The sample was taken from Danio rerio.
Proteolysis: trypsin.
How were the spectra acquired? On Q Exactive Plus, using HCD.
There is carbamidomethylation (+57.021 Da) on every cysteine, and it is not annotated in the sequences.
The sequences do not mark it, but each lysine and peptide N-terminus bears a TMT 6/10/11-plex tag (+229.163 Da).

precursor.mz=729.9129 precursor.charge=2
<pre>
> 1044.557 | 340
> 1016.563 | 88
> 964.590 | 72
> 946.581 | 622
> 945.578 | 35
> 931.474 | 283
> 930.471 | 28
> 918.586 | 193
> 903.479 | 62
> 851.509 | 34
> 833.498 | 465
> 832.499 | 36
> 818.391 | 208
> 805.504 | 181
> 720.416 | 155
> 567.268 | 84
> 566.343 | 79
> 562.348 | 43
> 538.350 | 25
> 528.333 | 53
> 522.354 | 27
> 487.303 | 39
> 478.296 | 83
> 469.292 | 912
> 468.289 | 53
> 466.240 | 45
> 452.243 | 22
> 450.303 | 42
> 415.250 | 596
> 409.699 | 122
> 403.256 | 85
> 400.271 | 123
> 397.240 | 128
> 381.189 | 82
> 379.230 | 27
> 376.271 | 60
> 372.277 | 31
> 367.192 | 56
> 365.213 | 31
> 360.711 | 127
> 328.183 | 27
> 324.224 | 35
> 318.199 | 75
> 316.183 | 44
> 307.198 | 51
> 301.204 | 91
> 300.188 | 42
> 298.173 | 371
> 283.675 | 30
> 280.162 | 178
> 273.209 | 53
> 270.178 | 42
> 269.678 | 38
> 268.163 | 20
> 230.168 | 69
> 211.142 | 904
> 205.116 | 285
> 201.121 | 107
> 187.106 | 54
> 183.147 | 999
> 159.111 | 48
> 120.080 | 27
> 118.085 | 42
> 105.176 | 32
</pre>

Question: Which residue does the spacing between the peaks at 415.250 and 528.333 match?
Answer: A difference of 113.083 is observed; it matches leucine or isoleucine (L/I), residue mass 113.084.

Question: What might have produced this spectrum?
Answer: AVS(ph)PPGLLPLSV
Probability correct: 99%

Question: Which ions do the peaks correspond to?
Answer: 118.085: y1; 183.147: int LP-CO; 187.106: y2-H2O; 201.121: int LS; 205.116: y2; 211.142: int LP; 230.168: tag ion; 268.163: int PGL; 273.209: a1; 280.162: int PLS-H2O; 298.173: int PLS; 300.188: y3-H2O; 301.204: b1; 318.199: y3; 324.224: int LLP; 365.213: int PPGL; 372.277: a2; 397.240: y4-H2O; 400.271: b2; 415.250: y4; 469.292: b3-H3PO4; 478.296: int PPGLL; 528.333: y5; 566.343: b4-H3PO4; 567.268: b3; 720.416: b6-H3PO4; 818.391: b6; 833.498: b7-H3PO4; 903.479: a7; 931.474: b7; 946.581: b8-H3PO4; 1016.563: a8; 1044.557: b8

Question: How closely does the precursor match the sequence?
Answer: +1.0 ppm, based on a calculated m/z of 729.9122.

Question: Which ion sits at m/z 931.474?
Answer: It is b7 at m/z 931.474: the first 7 residues (AVSPPGL), charge 1+.

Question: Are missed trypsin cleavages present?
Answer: None.

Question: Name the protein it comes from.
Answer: Nuclear distribution protein nudE-like 1-B (ndel1b, Q803Q2), residues 333 to 344.